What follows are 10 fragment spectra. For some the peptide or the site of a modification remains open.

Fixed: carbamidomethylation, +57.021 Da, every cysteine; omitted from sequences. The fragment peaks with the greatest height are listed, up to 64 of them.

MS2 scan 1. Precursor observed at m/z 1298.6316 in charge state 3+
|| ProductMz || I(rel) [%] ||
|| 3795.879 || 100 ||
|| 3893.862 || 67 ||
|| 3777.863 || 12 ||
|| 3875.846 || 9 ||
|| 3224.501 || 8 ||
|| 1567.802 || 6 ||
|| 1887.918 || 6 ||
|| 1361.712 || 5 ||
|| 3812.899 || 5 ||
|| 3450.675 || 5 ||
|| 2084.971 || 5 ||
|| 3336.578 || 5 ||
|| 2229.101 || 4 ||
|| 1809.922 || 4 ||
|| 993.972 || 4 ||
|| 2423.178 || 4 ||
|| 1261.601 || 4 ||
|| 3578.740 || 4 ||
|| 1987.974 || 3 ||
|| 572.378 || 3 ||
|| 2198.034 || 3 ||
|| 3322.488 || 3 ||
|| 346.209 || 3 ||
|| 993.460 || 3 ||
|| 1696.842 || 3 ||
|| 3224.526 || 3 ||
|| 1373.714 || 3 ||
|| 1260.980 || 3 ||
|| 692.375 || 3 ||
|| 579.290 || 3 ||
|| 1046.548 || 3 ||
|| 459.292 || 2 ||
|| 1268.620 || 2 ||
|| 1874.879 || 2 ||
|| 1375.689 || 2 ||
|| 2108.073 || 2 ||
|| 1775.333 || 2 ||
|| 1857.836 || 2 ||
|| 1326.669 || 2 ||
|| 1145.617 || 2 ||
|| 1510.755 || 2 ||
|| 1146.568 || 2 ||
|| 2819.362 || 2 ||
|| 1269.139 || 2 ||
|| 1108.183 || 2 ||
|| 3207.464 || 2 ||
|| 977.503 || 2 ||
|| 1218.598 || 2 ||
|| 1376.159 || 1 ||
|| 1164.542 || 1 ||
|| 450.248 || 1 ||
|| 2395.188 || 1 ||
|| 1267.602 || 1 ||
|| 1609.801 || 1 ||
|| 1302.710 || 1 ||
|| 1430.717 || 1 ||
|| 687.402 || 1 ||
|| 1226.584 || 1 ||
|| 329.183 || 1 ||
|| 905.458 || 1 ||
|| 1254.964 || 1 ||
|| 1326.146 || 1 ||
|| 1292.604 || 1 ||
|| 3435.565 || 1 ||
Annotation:
m/z 346.209: y3 +QAK
m/z 459.292: y4 +L
m/z 572.378: y5 +L
m/z 687.402: y6 +D
m/z 1046.548: y9 +TEE
m/z 1145.617: y10 +V
m/z 1373.714: y12 +LD
m/z 1510.755: y13 +H
m/z 1567.802: y14 +G
m/z 1696.842: y15 +E
m/z 1809.922: y16 +I
m/z 905.458: y16++
m/z 2108.073: y19 +AQV
m/z 450.248: b5
m/z 579.290: b6 +E
m/z 692.375: b7 +I
m/z 977.503: b10 +GLD
m/z 1361.712: b13 +RID
m/z 1857.836: b17
m/z 993.460: b18++ +Q
m/z 2084.971: b19 +V
m/z 2198.034: b20 +I
m/z 3207.464: b29
m/z 3322.488: b30 +D
m/z 3435.565: b31 +L
m/z 329.183: y3-NH3
m/z 2819.362: y25-H3PO4
m/z 1430.717: b14-H3PO4
m/z 1887.918: b18-H3PO4
m/z 2229.101: b21-H3PO4
m/z 2423.178: b23-H3PO4
m/z 1268.620: b24-H3PO4++
m/z 1326.146: b25-H3PO4++
m/z 1375.689: b26-H3PO4++
m/z 3224.526: b30-H3PO4
m/z 3450.675: b32-H3PO4
m/z 3578.740: b33-H3PO4
m/z 1292.604: precursor-H2O+++
m/z 3893.862: precursor
Call: VGGVHEIGLDRIDS[Phospho]EEAQVIEGHLDVTEEDLLQAK
Chance of being right: 0.95
Modified residues: phosphorylation on S14
Elemental formula: C163H266N45O63P
Calculated monoisotopic mass: 3892.8732 Da
Matched intensity: 49%
Cleavages seen: 19 of 34
Protein match: OPT oligopeptide transporter (SMACR_03063, A0A8S8ZU29)
Residues the ladder does not order: V1-H5, G8-D10, R11-D13, S14-E16, L24-D25, T27-E29, Q33-K35

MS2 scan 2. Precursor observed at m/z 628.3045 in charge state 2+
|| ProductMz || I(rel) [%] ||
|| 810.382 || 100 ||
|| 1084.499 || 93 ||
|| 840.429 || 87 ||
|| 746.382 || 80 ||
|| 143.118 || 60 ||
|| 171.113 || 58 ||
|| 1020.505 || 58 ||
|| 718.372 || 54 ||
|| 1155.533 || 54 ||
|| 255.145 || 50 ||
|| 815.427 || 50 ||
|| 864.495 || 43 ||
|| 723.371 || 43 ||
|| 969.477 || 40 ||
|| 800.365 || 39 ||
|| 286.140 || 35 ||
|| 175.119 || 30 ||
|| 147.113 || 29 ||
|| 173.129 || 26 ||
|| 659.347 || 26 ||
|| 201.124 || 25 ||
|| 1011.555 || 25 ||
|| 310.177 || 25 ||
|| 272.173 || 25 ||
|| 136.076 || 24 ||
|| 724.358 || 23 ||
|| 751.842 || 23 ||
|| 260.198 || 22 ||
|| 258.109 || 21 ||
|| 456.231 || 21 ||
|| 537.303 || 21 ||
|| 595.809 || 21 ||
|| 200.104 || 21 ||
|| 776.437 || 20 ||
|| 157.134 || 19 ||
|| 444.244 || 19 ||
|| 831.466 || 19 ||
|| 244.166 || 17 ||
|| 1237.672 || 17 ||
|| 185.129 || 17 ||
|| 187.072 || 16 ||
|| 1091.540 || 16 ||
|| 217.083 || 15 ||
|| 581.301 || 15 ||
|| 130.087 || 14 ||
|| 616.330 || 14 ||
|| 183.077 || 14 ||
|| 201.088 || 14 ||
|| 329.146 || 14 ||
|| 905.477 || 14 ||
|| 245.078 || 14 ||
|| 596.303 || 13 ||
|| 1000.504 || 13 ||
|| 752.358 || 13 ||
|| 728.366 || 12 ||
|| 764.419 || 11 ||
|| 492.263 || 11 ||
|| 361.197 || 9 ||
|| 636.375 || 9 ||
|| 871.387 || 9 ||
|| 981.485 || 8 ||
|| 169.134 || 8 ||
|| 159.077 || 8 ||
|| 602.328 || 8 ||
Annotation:
m/z 147.113: y1 +K
m/z 310.177: y2 +Y
m/z 537.303: y4 +NL
m/z 636.375: y5 +V
m/z 840.429: y7 +GM[Oxidation]
m/z 969.477: y8 +E
m/z 1084.499: y9 +D
m/z 1155.533: y10 +A
m/z 171.113: b2 +VA
m/z 286.140: b3 +D
m/z 130.087: y1-NH3
m/z 905.477: y8-CH4SO
m/z 1020.505: y9-CH4SO
m/z 1091.540: y10-CH4SO
m/z 143.118: a2
m/z 595.809: precursor-CH4SO++
m/z 136.076: Y immonium
Call: VADEGM[Oxidation]VNLYK picked at isotope +1
Chance of being right: 0.99
Modified residues: oxidation on M6
Elemental formula: C54H87N13O19S
Calculated monoisotopic mass: 1253.5962 Da
Matched intensity: 37%
Cleavages seen: 8 of 10
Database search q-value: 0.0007
Protein match: Dehydrogenase FUB6 (SMACR_08726, A0A8S8ZAX0)
Residues the ladder does not order: G5-M6, N8-L9

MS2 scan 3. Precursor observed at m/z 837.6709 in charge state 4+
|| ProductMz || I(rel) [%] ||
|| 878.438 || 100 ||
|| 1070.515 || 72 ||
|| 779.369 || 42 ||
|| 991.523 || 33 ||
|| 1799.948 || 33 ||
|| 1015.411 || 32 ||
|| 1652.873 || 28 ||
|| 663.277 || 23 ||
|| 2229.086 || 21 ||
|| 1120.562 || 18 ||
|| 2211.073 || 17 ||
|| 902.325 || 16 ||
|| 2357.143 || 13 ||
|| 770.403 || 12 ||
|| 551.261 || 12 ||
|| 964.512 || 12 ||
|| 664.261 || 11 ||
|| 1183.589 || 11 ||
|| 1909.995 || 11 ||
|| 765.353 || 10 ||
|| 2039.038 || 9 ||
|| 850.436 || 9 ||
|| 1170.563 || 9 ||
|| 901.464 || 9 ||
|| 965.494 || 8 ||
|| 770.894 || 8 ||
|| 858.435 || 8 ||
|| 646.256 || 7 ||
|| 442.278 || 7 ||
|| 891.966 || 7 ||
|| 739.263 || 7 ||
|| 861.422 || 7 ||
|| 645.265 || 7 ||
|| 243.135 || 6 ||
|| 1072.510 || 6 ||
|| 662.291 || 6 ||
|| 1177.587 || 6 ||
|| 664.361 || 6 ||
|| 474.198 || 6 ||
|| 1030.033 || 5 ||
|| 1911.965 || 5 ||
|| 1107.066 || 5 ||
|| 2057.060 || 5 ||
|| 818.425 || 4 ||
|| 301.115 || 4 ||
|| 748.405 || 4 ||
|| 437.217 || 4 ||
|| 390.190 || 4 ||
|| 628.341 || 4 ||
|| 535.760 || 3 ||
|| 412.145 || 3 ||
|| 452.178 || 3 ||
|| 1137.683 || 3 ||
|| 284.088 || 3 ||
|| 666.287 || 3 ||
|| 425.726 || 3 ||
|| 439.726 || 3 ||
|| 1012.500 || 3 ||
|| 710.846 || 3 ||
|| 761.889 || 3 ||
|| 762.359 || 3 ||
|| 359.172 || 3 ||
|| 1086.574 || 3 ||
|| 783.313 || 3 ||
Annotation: no assignments
Call: none found

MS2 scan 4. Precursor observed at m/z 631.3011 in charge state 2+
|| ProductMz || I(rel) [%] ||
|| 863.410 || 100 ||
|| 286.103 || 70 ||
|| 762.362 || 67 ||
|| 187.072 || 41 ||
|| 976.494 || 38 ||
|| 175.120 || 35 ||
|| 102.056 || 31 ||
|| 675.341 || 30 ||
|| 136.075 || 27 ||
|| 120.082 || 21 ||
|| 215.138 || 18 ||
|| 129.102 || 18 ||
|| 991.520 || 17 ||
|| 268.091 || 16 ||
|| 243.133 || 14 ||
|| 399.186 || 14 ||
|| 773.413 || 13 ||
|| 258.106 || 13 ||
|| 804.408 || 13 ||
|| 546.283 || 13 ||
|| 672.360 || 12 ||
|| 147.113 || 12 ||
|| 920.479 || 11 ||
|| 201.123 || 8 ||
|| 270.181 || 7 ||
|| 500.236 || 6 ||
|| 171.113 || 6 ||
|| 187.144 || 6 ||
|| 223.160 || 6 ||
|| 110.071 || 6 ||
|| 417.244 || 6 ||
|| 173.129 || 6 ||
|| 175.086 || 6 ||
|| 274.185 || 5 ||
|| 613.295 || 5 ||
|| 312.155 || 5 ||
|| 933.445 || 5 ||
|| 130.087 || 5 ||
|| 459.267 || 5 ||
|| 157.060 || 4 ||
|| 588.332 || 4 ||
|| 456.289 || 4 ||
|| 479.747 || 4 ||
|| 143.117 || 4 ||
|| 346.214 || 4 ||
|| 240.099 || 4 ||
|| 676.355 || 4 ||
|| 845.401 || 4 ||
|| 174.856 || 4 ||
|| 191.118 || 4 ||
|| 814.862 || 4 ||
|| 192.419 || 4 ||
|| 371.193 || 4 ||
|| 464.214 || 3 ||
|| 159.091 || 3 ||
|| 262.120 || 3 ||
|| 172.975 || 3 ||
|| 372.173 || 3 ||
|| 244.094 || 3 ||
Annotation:
m/z 175.120: y1 +R
m/z 417.244: y3 +LE
m/z 546.283: y4 +E
m/z 675.341: y5 +E
m/z 762.362: y6 +S
m/z 863.410: y7 +T
m/z 976.494: y8 +L
m/z 157.060: b2 +[Formyl]-AG
m/z 286.103: b3 +E
m/z 399.186: b4 +L
m/z 500.236: b5 +T
m/z 845.401: y7-H2O
m/z 479.747: y8-H2O++
m/z 268.091: b3-H2O
m/z 258.106: a3
m/z 371.193: a4
m/z 187.072: internal GE
m/z 187.144: internal LT-CO
m/z 215.138: internal LT
m/z 243.133: internal EL
m/z 102.056: E immonium
Call: [Formyl]-AGELTSEELER
Chance of being right: 0.85
Modified residues: formylation on the N-terminus
Elemental formula: C51H84N14O23
Calculated monoisotopic mass: 1260.5834 Da
Matched intensity: 66%
Cleavages seen: 8 of 10
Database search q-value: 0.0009
Protein match: 40S ribosomal protein S18 (SMACR_01909, A0A8S8ZZK7)
Residues the ladder does not order: A1-G2, L9-E10

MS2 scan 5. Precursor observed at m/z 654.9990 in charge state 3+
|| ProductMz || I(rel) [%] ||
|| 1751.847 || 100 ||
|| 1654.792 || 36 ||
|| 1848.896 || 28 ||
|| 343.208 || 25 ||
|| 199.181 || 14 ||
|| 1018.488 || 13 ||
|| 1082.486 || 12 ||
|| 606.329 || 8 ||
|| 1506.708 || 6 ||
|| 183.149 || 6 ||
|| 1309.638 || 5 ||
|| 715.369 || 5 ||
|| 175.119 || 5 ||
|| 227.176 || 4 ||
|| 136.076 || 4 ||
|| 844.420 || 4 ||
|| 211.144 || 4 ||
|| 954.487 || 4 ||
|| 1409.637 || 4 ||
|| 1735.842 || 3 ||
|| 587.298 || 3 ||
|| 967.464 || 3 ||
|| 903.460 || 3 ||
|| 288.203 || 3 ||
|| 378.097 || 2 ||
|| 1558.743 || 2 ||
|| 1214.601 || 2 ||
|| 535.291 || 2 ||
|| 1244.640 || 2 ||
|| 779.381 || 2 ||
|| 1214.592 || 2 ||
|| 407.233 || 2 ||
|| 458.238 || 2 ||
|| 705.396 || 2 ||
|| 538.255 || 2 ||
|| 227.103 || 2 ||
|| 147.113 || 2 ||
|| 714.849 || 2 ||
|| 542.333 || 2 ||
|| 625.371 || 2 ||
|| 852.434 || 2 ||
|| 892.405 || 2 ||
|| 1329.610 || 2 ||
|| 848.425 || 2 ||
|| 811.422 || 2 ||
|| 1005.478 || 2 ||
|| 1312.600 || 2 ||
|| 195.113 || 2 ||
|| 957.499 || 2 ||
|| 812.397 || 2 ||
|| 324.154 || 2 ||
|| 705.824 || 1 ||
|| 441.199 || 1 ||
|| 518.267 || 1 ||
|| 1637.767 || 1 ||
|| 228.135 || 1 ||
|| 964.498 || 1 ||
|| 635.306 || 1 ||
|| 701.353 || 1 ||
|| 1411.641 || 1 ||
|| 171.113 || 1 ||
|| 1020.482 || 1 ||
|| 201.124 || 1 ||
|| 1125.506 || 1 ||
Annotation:
m/z 175.119: y1 +R
m/z 343.208: y3 +PA
m/z 458.238: y4 +D
m/z 715.369: y6 +KE
m/z 844.420: y7 +E
m/z 957.499: y8 +L
m/z 1214.601: y10 +EQ
m/z 714.849: y12++ +VD
m/z 779.381: y13++ +E
m/z 1654.792: y14 +P
m/z 1751.847: y15 +P
m/z 1848.896: y16 +P
m/z 211.144: b2 +IP
m/z 1005.478: b9
m/z 1312.600: y11-NH3
m/z 1637.767: y14-NH3
m/z 183.149: a2
m/z 195.113: internal PP
m/z 227.103: internal PE
m/z 324.154: internal PPE
m/z 441.199: internal PEVD
m/z 635.306: internal PPPEVD
Call: IPPPEVDEQLEKEDPAR picked at isotope +1
Chance of being right: 0.99
Modified residues: none
Elemental formula: C85H136N22O31
Calculated monoisotopic mass: 1960.9742 Da
Matched intensity: 63%
Cleavages seen: 12 of 16
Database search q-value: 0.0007
Protein match: Uncharacterized protein (SMACR_08016, A0A8S8ZWG8)
Residues the ladder does not order: V6-D7, E8-Q9, K12-E13, P15-A16

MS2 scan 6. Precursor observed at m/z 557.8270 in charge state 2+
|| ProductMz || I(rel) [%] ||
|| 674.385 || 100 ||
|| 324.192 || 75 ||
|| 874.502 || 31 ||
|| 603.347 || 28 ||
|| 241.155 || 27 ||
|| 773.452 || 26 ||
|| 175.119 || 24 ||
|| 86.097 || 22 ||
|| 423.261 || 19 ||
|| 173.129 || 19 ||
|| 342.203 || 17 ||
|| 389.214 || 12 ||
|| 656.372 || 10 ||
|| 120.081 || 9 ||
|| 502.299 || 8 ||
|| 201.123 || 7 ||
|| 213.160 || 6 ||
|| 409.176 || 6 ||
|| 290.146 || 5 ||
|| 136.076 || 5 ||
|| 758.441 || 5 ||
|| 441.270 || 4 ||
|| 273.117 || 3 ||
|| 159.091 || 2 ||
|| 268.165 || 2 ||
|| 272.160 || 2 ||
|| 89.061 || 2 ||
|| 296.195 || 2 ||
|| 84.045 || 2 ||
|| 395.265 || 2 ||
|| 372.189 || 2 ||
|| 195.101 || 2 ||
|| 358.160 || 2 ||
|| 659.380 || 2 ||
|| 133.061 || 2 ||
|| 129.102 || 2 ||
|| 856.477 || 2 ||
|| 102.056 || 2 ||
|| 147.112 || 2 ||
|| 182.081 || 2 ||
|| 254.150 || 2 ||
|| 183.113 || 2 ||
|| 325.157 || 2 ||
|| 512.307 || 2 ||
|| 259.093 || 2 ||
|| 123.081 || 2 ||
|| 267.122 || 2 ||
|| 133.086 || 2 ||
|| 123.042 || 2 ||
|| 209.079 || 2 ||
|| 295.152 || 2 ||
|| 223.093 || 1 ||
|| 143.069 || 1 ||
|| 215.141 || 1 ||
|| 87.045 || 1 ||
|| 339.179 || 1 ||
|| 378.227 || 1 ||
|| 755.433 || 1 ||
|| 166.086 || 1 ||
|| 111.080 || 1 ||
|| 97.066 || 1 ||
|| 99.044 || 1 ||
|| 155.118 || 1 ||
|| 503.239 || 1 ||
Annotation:
m/z 175.119: y1 +R
m/z 290.146: y2 +D
m/z 389.214: y3 +V
m/z 502.299: y4 +L
m/z 603.347: y5 +T
m/z 674.385: y6 +A
m/z 773.452: y7 +V
m/z 874.502: y8 +T
m/z 241.155: b2 +[Formyl]-LV
m/z 342.203: b3 +T
m/z 441.270: b4 +V
m/z 512.307: b5 +A
m/z 273.117: y2-NH3
m/z 372.189: y3-NH3
m/z 656.372: y6-H2O
m/z 378.227: y7-H2O++
m/z 324.192: b3-H2O
m/z 423.261: b4-H2O
m/z 213.160: a2
m/z 173.129: internal VT-CO
m/z 183.113: internal VT-H2O
m/z 201.123: internal VT
m/z 215.141: internal TL
m/z 254.150: internal TVA-H2O
m/z 272.160: internal TVA
m/z 86.097: L/I immonium
Call: [Formyl]-LVTVATLVDR
Chance of being right: 0.85
Modified residues: formylation on the N-terminus
Elemental formula: C49H87N13O16
Calculated monoisotopic mass: 1113.6394 Da
Matched intensity: 85%
Cleavages seen: 8 of 9
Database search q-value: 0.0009
Protein match: 40S ribosomal protein S25 (SMACR_08177, A0A8S8ZLJ5)
Residues the ladder does not order: L1-V2

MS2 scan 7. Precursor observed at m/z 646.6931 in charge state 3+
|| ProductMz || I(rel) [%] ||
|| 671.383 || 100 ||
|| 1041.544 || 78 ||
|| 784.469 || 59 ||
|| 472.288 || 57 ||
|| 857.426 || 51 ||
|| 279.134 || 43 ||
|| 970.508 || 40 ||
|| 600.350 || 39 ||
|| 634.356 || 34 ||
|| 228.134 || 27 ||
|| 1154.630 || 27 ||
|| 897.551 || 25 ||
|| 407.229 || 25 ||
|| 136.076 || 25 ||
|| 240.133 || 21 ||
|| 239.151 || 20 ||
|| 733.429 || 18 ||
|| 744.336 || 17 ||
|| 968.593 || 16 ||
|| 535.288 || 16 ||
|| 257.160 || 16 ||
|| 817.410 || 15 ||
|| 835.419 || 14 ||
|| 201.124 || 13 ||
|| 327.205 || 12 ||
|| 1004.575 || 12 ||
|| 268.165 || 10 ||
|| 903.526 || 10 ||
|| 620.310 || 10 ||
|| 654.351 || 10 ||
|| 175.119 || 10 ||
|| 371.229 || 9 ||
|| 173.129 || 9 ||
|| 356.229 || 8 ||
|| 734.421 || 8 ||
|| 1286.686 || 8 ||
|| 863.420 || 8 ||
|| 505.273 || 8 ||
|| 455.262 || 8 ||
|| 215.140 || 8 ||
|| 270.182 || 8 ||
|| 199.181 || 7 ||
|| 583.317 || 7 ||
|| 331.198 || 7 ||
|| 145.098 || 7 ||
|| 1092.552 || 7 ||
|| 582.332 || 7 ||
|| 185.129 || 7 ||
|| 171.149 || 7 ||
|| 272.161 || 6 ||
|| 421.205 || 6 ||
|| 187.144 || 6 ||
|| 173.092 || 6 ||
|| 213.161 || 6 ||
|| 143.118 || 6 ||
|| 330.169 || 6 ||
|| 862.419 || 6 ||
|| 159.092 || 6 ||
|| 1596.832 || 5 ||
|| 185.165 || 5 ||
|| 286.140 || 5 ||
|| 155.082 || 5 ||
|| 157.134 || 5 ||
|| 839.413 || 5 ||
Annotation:
m/z 279.134: y2 +PY
m/z 407.229: y3 +K
m/z 535.288: y4 +Q
m/z 634.356: y5 +V
m/z 733.429: y6 +V
m/z 903.526: y8 +GL
m/z 1004.575: y9 +T
m/z 173.092: b2 +AT
m/z 835.419: b8
m/z 1092.552: b11 +VTG
m/z 155.082: b2-H2O
m/z 268.165: b3-H2O
m/z 654.351: b7-H2O
m/z 817.410: b8-H2O
m/z 1286.686: b13-H2O
m/z 145.098: a2
m/z 270.182: internal GLV
m/z 272.161: internal TGL
m/z 286.140: internal DLG
m/z 327.205: internal VVQ
m/z 330.169: internal ITD
m/z 356.229: internal VQK
m/z 371.229: internal VTGL
m/z 421.205: internal GYVT
m/z 136.076: Y immonium
Call: ATITDLGYVTGLVVQKPY
Chance of being right: 0.99
Modified residues: none
Elemental formula: C90H144N20O27
Calculated monoisotopic mass: 1937.0510 Da
Matched intensity: 30%
Cleavages seen: 10 of 17
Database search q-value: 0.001
Protein match: Uncharacterized protein (SMACR_00311, A0A8S9A492)
Peptide ends: one end was not made by the enzyme
Residues the ladder does not order: A1-T2, I3-Y8, P17-Y18

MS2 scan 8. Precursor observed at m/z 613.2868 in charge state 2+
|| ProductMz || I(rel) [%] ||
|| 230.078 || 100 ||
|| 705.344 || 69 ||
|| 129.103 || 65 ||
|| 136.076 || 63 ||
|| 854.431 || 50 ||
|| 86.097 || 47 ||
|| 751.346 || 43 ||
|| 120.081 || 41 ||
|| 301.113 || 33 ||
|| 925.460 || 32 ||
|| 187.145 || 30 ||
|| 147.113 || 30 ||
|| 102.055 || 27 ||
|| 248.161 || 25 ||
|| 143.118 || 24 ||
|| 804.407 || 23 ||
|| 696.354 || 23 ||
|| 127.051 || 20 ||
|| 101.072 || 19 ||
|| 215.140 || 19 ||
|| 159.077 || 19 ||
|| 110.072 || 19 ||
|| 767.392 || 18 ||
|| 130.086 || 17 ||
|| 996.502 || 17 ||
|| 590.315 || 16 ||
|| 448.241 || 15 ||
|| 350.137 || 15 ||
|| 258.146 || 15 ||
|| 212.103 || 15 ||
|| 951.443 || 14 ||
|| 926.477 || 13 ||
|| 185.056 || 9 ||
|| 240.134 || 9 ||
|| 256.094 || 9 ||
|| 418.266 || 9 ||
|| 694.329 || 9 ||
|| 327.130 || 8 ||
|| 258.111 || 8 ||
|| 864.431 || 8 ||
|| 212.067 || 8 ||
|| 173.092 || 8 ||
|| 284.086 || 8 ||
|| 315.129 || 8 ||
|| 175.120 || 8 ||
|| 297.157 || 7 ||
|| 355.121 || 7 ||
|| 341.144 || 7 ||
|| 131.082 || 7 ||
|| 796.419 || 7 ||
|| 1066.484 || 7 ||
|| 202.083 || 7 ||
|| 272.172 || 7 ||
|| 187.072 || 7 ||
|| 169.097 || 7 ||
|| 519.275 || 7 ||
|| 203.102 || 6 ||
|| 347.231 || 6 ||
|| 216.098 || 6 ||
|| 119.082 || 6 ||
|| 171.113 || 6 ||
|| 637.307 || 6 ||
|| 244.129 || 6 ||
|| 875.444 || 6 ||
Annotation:
m/z 147.113: y1 +K
m/z 248.161: y2 +T
m/z 347.231: y3 +V
m/z 418.266: y4 +A
m/z 696.354: y6 +YD
m/z 767.392: y7 +A
m/z 854.431: y8 +S
m/z 925.460: y9 +A
m/z 996.502: y10 +A
m/z 230.078: b2 +NN[Deamidated]
m/z 301.113: b3 +A
m/z 129.103: y1-H2O
m/z 130.086: y1-NH3
m/z 212.067: b2-H2O
m/z 284.086: b3-NH3
m/z 355.121: b4-NH3
m/z 202.083: a2
m/z 258.111: internal N[Deamidated]AA
m/z 350.137: internal AYD
m/z 136.076: Y immonium
Call: NN[Deamidated]AASAYDAVTK
Chance of being right: 0.80
Not ruled out: N[Deamidated]NAASAYDAVTK (confidence 0.15)
Localization is not certain.
Protein match: Reticulon-like protein (SMACR_00989, A0A8S8ZN34)

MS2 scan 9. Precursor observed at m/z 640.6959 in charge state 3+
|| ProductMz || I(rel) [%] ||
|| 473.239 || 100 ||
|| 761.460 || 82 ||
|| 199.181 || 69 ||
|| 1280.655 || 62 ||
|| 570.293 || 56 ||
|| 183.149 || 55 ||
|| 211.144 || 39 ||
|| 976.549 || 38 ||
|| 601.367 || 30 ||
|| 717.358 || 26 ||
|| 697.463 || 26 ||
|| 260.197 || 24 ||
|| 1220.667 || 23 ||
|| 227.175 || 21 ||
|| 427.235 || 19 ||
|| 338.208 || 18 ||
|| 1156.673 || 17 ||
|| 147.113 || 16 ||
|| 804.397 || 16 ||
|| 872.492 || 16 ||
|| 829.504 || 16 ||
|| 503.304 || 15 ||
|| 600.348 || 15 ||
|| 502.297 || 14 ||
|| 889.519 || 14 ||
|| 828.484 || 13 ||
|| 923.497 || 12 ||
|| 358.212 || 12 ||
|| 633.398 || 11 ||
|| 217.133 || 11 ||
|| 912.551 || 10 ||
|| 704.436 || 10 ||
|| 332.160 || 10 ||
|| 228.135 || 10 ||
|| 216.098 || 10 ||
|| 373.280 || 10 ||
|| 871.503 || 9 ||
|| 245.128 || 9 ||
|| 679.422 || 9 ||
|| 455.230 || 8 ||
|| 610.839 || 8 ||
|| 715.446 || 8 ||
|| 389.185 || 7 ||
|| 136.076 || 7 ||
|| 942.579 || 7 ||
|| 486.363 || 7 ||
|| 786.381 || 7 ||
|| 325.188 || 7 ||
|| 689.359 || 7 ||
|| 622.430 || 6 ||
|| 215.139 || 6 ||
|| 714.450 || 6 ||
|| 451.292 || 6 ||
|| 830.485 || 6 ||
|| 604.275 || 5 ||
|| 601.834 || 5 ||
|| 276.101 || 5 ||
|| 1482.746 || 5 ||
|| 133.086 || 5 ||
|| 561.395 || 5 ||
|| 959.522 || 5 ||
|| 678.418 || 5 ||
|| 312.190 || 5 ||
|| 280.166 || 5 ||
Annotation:
m/z 147.113: y1 +K
m/z 260.197: y2 +L
m/z 373.280: y3 +I
m/z 486.363: y4 +L
m/z 633.398: y5 +M[Oxidation]
m/z 704.436: y6 +A
m/z 761.460: y7 +G
m/z 889.519: y8 +Q
m/z 976.549: y9 +S
m/z 1220.667: y11 +PF
m/z 610.839: y11++
m/z 227.175: b2 +LI
m/z 697.463: y7-CH4SO
m/z 872.492: y8-NH3
m/z 912.551: y9-CH4SO
m/z 959.522: y9-NH3
m/z 1156.673: y11-CH4SO
m/z 601.834: y11-H2O++
m/z 199.181: a2
m/z 276.101: internal GAM[Oxidation]
m/z 332.160: internal PFS
m/z 358.212: internal PIF
m/z 389.185: internal GAM[Oxidation]L
m/z 473.239: internal PIFD
m/z 570.293: internal PIFDP
m/z 717.358: internal PIFDPF
Call: LIPIFDPFSQGAM[Oxidation]LILK picked at isotope +1
Chance of being right: 0.99
Modified residues: oxidation on M13
Elemental formula: C92H147N19O23S
Calculated monoisotopic mass: 1918.0638 Da
Matched intensity: 56%
Cleavages seen: 11 of 16
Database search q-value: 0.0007
Protein match: GPI ethanolamine phosphate transferase 1 (SMACR_01837, A0A8S9A8C9)
Residues the ladder does not order: P3-D6, P7-F8

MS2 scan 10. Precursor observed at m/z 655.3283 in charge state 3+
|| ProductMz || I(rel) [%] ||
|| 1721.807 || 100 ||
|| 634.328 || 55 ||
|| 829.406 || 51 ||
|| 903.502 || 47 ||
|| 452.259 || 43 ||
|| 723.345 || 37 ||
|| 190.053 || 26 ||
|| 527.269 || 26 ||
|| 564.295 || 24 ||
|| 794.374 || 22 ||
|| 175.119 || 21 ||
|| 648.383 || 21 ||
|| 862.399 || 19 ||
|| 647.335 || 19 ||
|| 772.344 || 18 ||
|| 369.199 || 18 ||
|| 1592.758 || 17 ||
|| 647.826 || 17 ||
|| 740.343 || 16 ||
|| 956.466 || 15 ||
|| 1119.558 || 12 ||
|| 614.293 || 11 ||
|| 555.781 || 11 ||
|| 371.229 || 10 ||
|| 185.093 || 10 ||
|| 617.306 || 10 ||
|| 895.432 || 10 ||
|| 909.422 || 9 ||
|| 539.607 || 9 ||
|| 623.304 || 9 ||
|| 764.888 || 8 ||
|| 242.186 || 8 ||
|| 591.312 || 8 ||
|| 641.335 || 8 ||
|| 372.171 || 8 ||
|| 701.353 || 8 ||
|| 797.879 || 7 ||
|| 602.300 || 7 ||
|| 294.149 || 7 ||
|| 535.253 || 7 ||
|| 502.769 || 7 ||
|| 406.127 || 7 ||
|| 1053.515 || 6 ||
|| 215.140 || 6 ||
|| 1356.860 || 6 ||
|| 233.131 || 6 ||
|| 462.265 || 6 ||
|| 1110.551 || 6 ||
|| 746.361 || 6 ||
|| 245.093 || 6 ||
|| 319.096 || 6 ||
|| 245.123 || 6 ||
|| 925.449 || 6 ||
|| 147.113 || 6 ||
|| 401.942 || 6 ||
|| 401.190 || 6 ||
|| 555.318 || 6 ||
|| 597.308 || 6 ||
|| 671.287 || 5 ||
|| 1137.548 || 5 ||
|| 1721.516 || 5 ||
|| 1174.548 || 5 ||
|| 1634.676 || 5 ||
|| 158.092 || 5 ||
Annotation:
m/z 147.113: y1 +K
m/z 294.149: y2 +M[Oxidation]
m/z 740.343: y12++
m/z 1592.758: y13 +I
m/z 1721.807: y14 +E
m/z 925.449: y15++ +K
m/z 617.306: y15+++
m/z 242.186: b2 +LK
m/z 371.229: b3 +E
Call: LKEINASLREEQEEM[Oxidation]K picked at isotope +1
Chance of being right: 0.55

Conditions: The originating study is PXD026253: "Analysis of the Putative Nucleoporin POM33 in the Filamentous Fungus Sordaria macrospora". organism=Sordaria macrospora. The study asks which proteins interact with the putative nucleoporin POM33 in Sordaria macrospora, and whether it anchors the STRIPAK complex. TagRFP-T pulldowns from a POM33-TagRFP-T complemented deletion strain were compared with a free TagRFP-T control strain, with three biological replicates in two independent experiments, followed by label-free quantification. The digest was prepared with trypsin. The instrument was Q Exactive HF. The peak lists were processed by MaxQuant, which moves fragments of known charge to their 1+ m/z.